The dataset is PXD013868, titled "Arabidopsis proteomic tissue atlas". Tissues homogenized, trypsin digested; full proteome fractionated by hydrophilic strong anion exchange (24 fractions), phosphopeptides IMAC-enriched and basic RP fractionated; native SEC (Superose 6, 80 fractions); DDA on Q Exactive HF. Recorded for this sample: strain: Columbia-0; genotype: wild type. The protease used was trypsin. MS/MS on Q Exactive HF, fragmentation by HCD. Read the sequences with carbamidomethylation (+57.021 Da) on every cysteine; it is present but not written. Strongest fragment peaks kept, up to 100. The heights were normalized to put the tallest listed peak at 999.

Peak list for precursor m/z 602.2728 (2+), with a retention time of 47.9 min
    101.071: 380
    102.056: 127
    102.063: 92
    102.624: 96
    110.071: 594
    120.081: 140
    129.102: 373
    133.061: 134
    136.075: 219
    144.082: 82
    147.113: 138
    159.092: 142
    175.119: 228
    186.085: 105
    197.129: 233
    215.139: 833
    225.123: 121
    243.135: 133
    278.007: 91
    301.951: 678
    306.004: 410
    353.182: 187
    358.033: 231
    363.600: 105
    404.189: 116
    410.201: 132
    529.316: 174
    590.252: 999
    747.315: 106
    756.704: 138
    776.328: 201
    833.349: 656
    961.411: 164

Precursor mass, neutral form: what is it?
Using (m/z − 1.00728) × 2, the mass is 1202.531 Da.

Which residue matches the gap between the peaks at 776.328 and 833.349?
The gap equals 57.021 and corresponds to glycine (G), which has a residue mass of 57.021.

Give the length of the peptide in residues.
A total of 10 residues.

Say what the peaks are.
101.071 -> imm Q, 102.056 -> a1, 159.092 -> imm W, 175.119 -> y1, 186.085 -> int QG, 215.139 -> a2, 225.123 -> b2-H2O, 243.135 -> b2, 353.182 -> b3-H2O, 404.189 -> y3, 410.201 -> b4-H2O, 590.252 -> y5, 776.328 -> y6, 833.349 -> y7, 961.411 -> y8

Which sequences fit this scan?
EIQGWGENDR, very high, 99%

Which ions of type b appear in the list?
b2.

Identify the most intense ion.
mz=590.252; ion=y5; description=the last 5 residues (GENDR), charge 1+